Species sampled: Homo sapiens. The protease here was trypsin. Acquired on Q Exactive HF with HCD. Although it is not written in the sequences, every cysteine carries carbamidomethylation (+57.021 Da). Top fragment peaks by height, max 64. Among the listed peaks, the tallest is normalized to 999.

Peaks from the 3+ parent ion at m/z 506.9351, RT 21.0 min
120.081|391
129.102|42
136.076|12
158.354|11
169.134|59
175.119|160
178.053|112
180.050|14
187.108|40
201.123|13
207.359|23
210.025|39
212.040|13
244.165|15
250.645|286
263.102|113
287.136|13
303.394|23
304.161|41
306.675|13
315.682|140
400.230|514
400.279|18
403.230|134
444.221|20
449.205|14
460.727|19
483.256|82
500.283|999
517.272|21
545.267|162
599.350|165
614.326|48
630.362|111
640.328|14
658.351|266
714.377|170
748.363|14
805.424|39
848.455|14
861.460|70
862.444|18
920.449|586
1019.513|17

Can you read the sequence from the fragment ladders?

The precursor has m/z 506.9351 and charge 3+, which gives a neutral mass of 1517.783 Da.

y ladder as read from the C-terminus, with water plus a proton (19.018) as the base:
y1 175.119: +156.101 = R
y2 304.161: +129.042 = E
y3 403.230: +99.069 = V
y4 500.283: +97.053 = P
y5 599.350: +99.067 = V
y6 714.377: +115.027 = D
The last y ion falls 804.41 short of MH+, which corresponds to a stretch that the mass alone does not identify

b series, N-terminal residue first, counted from a proton (1.007):
b? 444.221: +443.214 = a stretch that the mass alone does not identify
b? 545.267: +101.046 = T
b? 658.351: +113.084 = L/I
b? 805.424: +147.073 = F
b? 920.449: +115.025 = D
b? 1019.513: +99.064 = V

Putting the steps together: [443.214]TLFDVPVER. This is not a full sequence. Each L may be isoleucine.

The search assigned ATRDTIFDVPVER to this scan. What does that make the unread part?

ATRD weighs 443.213, for the gap of 443.214.
The peptide's calculated mass is 1517.784 Da.

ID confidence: 99%
Annotated peaks: imm(F) = 120.08; y1 = 175.12; y4++ = 250.65; int FD = 263.10; y2-NH3 = 287.14; y2 = 304.16; y3 = 403.23; b4 = 444.22; b8++ = 460.73; y4-NH3 = 483.26; y4 = 500.28; a5 = 517.27; b5 = 545.27; y5 = 599.35; b6 = 658.35; y6 = 714.38; b7 = 805.42; b8 = 920.45; b9 = 1019.51